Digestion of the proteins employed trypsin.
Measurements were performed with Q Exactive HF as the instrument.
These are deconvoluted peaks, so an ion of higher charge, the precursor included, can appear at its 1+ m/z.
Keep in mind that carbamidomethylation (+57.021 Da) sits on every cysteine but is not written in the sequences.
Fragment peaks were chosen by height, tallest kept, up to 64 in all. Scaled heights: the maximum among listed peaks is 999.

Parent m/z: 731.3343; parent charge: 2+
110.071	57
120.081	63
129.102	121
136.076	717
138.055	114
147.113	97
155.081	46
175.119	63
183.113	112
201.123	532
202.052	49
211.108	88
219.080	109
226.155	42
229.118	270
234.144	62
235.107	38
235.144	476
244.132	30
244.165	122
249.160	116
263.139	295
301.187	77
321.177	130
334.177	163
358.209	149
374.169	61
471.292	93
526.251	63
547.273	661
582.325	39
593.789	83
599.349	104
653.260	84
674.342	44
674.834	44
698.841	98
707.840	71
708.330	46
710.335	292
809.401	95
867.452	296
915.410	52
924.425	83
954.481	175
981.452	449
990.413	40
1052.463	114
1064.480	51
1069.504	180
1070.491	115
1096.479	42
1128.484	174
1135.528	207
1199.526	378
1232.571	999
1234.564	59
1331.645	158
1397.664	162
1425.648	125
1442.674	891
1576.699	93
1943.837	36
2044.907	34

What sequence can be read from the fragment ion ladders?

The neutral mass is 1460.654 Da for the 2+ precursor at m/z 731.3343.

Stepping through the y ions from the C-terminus, beginning from water plus a proton (19.018):
y1 147.113: +128.095 = K
y2 234.144: +87.031 = S
y3 321.177: +87.033 = S
y5 547.273: +226.096 = possibly E + P
y6 710.335: +163.062 = Y
y7 809.401: +99.066 = V
y8 924.425: +115.024 = D
y9 981.452: +57.027 = G
y10 1128.484: +147.032 = M(+15.99)
y11 1199.526: +71.042 = A
MH+ minus the last y ion: 262.14 = possibly V + Y

b ladder, read from the N-terminal end, beginning with a proton (1.007):
b2 263.139: +262.132 = possibly V + Y
b3 334.177: +71.038 = A
b? 653.260: +319.083 = a gap, left open

These singly charged ions give only part of the sequence: <262.132>AM(ox)GDVY<226.096>SSK.

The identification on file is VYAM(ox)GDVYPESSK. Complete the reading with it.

VY accounts for the 262.132 gap (calc. 262.132).
PE accounts for the 226.096 gap (calc. 226.095).
The whole peptide comes to 1460.649 Da, against 1460.654 measured.

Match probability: 0.99
Peak annotations:
- y1, 147.113
- y2, 234.144
- y3, 321.177
- y5, 547.273
- y6, 710.335
- y7, 809.401
- y8, 924.425
- y9, 981.452
- y10, 1128.484
- y11, 1199.526
- b2, 263.139
- b3, 334.177
- b6, 653.260
- y1-H2O, 129.102
- y11-CH4SO, 1135.528
- a2, 235.144
- immonium Y, 136.076